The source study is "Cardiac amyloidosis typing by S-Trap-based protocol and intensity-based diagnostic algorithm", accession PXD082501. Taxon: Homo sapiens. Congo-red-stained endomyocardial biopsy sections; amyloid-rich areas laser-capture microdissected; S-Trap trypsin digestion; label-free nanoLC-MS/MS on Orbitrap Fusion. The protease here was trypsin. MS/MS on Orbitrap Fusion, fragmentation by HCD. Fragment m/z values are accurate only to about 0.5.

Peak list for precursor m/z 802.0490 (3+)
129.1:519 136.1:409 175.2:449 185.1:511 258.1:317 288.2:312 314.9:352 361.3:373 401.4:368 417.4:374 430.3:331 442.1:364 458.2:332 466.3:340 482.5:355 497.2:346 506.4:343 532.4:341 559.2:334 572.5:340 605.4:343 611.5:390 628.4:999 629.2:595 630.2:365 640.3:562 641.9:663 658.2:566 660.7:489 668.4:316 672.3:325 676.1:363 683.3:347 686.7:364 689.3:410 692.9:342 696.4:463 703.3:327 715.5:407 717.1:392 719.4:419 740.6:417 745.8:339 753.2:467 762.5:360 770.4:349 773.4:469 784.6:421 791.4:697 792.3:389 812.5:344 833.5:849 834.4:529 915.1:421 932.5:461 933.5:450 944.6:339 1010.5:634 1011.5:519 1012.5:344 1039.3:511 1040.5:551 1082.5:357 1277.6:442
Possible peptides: unassigned